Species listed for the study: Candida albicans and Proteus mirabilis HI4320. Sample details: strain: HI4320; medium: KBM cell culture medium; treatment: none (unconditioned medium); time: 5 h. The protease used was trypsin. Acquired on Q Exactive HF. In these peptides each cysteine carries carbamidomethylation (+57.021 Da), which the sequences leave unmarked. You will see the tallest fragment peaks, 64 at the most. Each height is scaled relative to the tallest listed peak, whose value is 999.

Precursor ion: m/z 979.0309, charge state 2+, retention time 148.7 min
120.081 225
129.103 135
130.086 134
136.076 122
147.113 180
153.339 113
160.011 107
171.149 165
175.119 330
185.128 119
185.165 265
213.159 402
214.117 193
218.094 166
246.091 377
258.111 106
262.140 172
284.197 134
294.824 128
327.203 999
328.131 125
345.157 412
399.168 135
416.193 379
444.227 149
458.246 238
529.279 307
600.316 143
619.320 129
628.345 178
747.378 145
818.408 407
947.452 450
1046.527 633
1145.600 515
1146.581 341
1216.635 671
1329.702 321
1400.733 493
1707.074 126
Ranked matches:
#1 IVNMVALAVVEAQTQSQR [very strong, 99%]
PTMs: none | Molecular formula: C83H145N25O27S | Monoisotopic mass: 1956.0462 Da | Precursor mass error: +0.5 ppm | Taxon: Proteus mirabilis | Neutral mass: 1956.047 Da
Peak assignments: 175.119 [y1] | 185.128 [internal AL] | 185.165 [a2] | 213.159 [b2] | 214.117 [internal VN] | 218.094 [internal NM-CO] | 246.091 [internal NM] | 284.197 [internal VAL] | 327.203 [b3] | 345.157 [internal VNM] | 416.193 [internal NMVA] | 444.227 [internal VNMV] | 458.246 [b4] | 600.316 [y11-NH3 2+] | 619.320 [y5] | 628.345 [b6] | 747.378 [y6] | 818.408 [y7] | 947.452 [y8] | 1046.527 [y9] | 1145.600 [y10] | 1216.635 [y11] | 1329.702 [y12] | 1400.733 [y13]